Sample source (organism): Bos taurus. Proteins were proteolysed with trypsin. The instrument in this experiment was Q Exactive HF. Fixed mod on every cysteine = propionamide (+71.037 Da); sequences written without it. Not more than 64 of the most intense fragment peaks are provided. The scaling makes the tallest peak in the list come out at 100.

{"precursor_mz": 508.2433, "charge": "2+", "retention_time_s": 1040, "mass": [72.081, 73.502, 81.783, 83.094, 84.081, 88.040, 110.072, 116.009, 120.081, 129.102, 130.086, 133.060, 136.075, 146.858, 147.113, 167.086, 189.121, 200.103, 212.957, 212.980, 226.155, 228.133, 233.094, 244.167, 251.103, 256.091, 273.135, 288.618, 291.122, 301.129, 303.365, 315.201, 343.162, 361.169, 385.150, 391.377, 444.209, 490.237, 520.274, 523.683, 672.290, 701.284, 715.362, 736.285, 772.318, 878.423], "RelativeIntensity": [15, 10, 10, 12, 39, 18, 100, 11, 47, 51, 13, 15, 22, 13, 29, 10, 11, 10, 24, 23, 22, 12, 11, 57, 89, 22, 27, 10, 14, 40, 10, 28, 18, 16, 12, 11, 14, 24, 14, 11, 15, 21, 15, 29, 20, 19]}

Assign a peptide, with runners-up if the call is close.
HYEGVDAPK
Match confidence: 0.99

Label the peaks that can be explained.
imm. V 72.081, imm. K-NH3 84.081, imm. D 88.040, imm. H 110.072, y1-H2O 129.102, y1-NH3 130.086, imm. Y 136.075, y1 147.113, y2-H2O 226.155, y2 244.167, a2 273.135, b2 301.129, y3 315.201, int(GVDA) 343.162, b6 701.284, y7 715.362, b7 772.318, y8 878.423

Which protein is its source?
Haptoglobin (HP, Q2TBU0), residues 307 to 315.

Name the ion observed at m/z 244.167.
What appears at m/z 244.167 is y2, namely the last 2 residues (PK), charge 1+.